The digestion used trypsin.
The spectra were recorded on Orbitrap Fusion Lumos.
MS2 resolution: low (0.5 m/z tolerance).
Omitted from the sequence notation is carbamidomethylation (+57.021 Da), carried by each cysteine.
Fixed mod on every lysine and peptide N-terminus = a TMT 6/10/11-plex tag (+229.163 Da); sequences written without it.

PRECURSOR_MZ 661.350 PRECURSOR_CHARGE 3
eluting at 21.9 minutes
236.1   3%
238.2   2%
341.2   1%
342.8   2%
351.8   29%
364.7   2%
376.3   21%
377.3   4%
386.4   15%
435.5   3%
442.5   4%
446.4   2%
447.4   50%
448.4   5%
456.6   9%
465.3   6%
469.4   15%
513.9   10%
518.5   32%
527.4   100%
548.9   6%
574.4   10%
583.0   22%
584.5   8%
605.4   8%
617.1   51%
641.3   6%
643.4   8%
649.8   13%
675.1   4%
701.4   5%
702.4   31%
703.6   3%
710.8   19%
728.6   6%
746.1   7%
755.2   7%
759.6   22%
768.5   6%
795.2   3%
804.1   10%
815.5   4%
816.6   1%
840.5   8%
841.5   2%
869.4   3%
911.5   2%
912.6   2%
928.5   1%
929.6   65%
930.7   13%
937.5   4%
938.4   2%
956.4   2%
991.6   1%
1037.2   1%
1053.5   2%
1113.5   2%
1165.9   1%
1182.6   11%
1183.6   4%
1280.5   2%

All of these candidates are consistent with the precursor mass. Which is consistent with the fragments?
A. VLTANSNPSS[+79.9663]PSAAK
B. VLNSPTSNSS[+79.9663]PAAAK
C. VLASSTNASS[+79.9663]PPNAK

A, sequence VLTANSNPSS[+79.9663]PSAAK.

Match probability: 98%
Peaks accounted for:
m/z 527.4: y8++
m/z 929.6: b7
m/z 447.4: y2
m/z 518.5: y3
m/z 702.4: y5
m/z 351.8: y5++
m/z 759.6: b13-H2O++
m/z 376.3: y1
m/z 386.4: y6-H3PO4++
m/z 930.7: b7 iso1
m/z 1182.6: b10-H3PO4
m/z 513.9: b8++
m/z 804.1: b14++
m/z 605.4: y4
m/z 584.5: y9++
m/z 755.2: b14-H3PO4++
m/z 465.3: b7++
m/z 768.5: b13++
m/z 728.6: b5
m/z 448.4: y2 iso1
m/z 377.3: y1 iso1
m/z 1183.6: b10-H3PO4 iso1
m/z 815.5: b6
m/z 442.5: b2
m/z 703.6: y5 iso1
m/z 869.4: y6
m/z 435.5: y6++
m/z 911.5: b7-H2O
m/z 1053.5: y8
m/z 816.6: b6 iso1